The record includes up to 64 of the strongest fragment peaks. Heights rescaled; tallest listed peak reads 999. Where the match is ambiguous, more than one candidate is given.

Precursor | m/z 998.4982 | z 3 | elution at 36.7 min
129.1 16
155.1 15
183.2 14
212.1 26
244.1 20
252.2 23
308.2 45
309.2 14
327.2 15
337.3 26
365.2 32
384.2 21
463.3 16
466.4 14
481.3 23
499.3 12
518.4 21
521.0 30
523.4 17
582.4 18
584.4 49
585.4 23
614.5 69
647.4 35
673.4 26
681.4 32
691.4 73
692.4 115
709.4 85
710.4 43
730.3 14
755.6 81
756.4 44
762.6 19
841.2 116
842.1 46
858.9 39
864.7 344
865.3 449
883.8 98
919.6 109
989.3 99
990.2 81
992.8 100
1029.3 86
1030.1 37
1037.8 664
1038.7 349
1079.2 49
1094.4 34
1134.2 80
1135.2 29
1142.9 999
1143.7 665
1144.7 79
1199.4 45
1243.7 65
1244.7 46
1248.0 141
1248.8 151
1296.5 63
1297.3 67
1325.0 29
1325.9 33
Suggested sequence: GEGTGPPLPLPPAQ[Deamidated]PGAEGGGDRGAGDRPSPK
Estimated confidence: toss-up, 55%
Next best: GEGTGPPLPLPPAQPGAEGGGDRGAGDRPSPK with an M+1 precursor, long shot, 5%
A deamidated peptide is hard to tell from a heavier isotope of the unmodified one.
Labelled peaks, taking the likeliest candidate: b5-18 (384.2), b6-18 (481.3), b6 (499.3), y10(2+) (521.0), y5 (584.4), y5 isotope (585.4), b8-18 (691.4), y22(3+) or b8-17 (692.4), b8 (709.4), b8 isotope (710.4), y18(2+) (841.2), y27(3+) (864.7), y28(3+) (883.8), b10 (919.6), y21(2+) (989.3), p-18(3+) (992.8), y22-18(2+) (1029.3), y22(2+) (1037.8), y23(2+) (1094.4), y24-18(2+) (1134.2), y24(2+) (1142.9), y26(2+) (1248.0)

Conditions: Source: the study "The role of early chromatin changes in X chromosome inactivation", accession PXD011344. Species of origin: Mus musculus. Protein digestion was performed with trypsin. Spectra were acquired by HCD fragmentation; the instrument was Orbitrap Fusion. The fragment scans are low resolution (about ±0.5 m/z).